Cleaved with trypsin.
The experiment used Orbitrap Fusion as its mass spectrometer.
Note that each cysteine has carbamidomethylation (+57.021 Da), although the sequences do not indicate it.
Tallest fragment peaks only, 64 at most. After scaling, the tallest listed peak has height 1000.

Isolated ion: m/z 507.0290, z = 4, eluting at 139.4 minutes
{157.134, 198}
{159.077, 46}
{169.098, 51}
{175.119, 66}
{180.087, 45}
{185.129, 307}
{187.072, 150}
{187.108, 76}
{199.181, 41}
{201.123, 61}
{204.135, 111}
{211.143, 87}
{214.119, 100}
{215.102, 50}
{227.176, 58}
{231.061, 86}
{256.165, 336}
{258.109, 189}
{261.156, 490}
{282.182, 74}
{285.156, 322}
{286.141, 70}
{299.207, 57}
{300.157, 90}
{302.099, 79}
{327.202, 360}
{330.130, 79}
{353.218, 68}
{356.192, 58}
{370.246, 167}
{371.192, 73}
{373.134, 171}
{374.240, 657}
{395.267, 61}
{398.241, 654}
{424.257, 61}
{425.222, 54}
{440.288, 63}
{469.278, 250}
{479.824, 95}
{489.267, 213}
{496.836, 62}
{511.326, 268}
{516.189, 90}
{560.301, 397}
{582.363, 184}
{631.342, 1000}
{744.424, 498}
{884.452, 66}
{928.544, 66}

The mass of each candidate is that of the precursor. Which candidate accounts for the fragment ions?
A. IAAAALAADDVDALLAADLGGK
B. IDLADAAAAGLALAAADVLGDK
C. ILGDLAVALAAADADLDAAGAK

A: IAAAALAADDVDALLAADLGGK. b and y ions matched in the spectrum: 14 for A, 0 for B and 1 for C.

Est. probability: 99%
Fragment ions: 204.135: y2 +GK; 261.156: y3 +G; 374.240: y4 +L; 489.267: y5 +D; 560.301: y6 +A; 631.342: y7 +A; 744.424: y8 +L; 928.544: y10 +AL; 185.129: b2 +IA; 256.165: b3 +A; 327.202: b4 +A; 398.241: b5 +A; 511.326: b6 +L; 582.363: b7 +A; 187.108: y2-NH3; 157.134: a2; 299.207: a4; 370.246: a5; 159.077: int(AD-CO); 187.072: int(AD); 199.181: int(LL-CO); 214.119: int(AAA); 215.102: int(DV); 227.176: int(LL); 231.061: int(DD); 258.109: int(AAD); 285.156: int(AAAA); 286.141: int(VDA); 300.157: int(DAL); 302.099: int(ADD); 330.130: int(DDV); 371.192: int(LAAD); 373.134: int(AADD)